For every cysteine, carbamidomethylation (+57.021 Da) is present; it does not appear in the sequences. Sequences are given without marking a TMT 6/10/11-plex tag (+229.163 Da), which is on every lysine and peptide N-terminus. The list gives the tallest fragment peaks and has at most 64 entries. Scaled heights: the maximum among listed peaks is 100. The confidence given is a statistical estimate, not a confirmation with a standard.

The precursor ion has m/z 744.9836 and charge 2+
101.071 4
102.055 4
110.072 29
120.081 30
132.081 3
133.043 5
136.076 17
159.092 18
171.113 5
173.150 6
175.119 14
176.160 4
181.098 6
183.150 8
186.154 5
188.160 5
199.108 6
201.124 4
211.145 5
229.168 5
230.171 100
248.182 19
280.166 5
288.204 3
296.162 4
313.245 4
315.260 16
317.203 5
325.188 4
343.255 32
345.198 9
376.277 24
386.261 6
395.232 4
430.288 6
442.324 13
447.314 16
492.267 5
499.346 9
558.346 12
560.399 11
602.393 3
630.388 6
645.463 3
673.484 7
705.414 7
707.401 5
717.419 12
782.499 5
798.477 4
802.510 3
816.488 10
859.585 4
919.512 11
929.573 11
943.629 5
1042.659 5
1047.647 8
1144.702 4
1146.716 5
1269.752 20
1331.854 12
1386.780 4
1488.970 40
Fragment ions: [(230.171, "tag ion"), (1488.970, "p"), (343.255, "b(1)"), (376.277, "y(1)"), (315.260, "a(1)"), (447.314, "y(2)"), (442.324, "b(2)"), (717.419, "b(5)"), (560.399, "y(3)"), (929.573, "b(7)"), (816.488, "b(6)"), (499.346, "b(3)"), (1047.647, "y(8)"), (673.484, "y(4)"), (630.388, "b(4)"), (1042.659, "b(8)"), (1146.716, "y(9)"), (859.585, "y(6)"), (798.477, "b(6)-H2O"), (602.393, "a(4)")]
ID: LVGMSVLLAK, 99%
Modifications: only the fixed ones; Formula: C63[13C]8H127N13[15N]2O16S; Source protein: Vacuolar protein-sorting-associated protein 36 (VPS36, Q86VN1); Precursor neutral mass: 1487.953 Da; Stretches of unproven order: none

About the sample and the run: Taxon: Homo sapiens. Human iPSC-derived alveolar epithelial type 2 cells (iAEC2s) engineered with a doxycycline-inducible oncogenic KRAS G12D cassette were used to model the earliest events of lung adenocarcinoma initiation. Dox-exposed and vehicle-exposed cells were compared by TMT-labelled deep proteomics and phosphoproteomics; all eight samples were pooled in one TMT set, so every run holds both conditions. Experimental condition: strain: iPSC line with NKX2-1 GFP and SFTPC tdTomato reporters; material: iPSC-derived alveolar epithelial type 2 cells; genotype: doxycycline-inducible KRAS G12D in AAVS1; extract: whole proteome; tmt mix: doxycycline vs vehicle. Digestion enzyme: trypsin. The instrument used was Q Exactive HF-X. Fragments with a clear isotope pattern were recalculated as singly charged ions.